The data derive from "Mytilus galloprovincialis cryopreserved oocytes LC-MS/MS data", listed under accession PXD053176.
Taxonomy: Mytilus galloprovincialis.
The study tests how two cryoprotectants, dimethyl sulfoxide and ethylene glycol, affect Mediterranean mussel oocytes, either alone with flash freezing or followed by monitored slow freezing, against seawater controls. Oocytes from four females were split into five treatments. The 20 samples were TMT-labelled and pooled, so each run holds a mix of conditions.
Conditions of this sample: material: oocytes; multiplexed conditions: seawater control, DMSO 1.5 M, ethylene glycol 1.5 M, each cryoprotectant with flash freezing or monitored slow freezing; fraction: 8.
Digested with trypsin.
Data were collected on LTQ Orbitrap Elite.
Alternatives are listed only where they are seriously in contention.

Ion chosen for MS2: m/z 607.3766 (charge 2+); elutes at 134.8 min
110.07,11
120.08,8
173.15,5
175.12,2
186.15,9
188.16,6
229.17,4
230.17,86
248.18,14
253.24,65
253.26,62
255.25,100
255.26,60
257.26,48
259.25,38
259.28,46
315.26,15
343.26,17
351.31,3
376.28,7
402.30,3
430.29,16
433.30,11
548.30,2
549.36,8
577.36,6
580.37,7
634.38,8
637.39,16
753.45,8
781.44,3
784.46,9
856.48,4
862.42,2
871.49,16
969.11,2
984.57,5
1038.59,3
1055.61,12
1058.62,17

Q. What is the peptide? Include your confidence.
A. (+229.16)-LSFGFGK(+229.16) - secure

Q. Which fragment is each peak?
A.
- 376.28: y1
- 433.30: y2
- 580.37: y3
- 637.39: y4
- 784.46: y5
- 871.49: y6
- 343.26: b1
- 430.29: b2
- 577.36: b3
- 634.38: b4
- 781.44: b5
- 315.26: a1
- 402.30: a2
- 549.36: a3
- 753.45: a5
- 120.08: imm. F
- 230.17: tag ion

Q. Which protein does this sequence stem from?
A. Regulator of microtubule dynamics protein 1 (MGAL_10B019726, A0A8B6DZL5), residues 55 to 61; the same sequence is also encoded elsewhere (other genes: 2).